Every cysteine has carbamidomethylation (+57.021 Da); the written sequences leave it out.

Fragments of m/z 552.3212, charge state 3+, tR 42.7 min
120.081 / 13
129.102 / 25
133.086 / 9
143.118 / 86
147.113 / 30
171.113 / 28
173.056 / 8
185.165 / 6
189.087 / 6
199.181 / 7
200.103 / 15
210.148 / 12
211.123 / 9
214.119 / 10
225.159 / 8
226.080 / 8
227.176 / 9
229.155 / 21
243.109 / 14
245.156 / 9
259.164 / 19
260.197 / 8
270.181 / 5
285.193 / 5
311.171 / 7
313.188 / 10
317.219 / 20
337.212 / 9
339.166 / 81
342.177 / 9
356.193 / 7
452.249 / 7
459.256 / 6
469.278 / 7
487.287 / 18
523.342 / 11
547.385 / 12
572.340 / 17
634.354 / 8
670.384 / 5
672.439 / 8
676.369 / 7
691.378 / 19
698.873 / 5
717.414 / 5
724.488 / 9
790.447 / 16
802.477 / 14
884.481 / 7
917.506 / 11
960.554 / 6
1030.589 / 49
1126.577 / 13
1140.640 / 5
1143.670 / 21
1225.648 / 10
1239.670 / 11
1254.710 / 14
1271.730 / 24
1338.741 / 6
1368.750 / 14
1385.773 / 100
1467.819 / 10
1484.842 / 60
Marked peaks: 129.102 is y1-H2O+ | 143.118 is a2+ | 147.113 is y1+ | 171.113 is b2+ | 199.181 is internal IL-CO | 214.119 is internal VN | 227.176 is internal IL | 243.109 is internal NQ | 260.197 is y2+ | 270.181 is b3+ | 317.219 is y3+ | 342.177 is internal VNQ | 356.193 is internal NQI | 459.256 is y8++ | 469.278 is internal NQIL | 572.340 is y10++ | 802.477 is y7+ | 917.506 is y8+ | 1030.589 is y9+ | 1143.670 is y10+ | 1225.648 is b11+ | 1254.710 is y11-NH3+ | 1271.730 is y11+ | 1338.741 is b12+ | 1368.750 is y12-NH3+ | 1385.773 is y12+ | 1467.819 is y13-NH3+ | 1484.842 is y13+
Best candidate: GLVNQILDRESIGLK
ID confidence: almost certain
Mods: none; Theoretical neutral mass: 1653.9414 Da; Mass error: +0.2 ppm; Matched intensity: 59%; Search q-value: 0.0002; Source protein: Small ribosomal subunit protein uS4c (rps4, Q6YXP3); Observed mass: 1653.942 Da

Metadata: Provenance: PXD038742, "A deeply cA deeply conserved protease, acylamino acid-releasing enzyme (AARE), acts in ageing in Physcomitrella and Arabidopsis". The sample: organism: Physcomitrella patens. Protease for the digest: trypsin. Instrument = Q Exactive.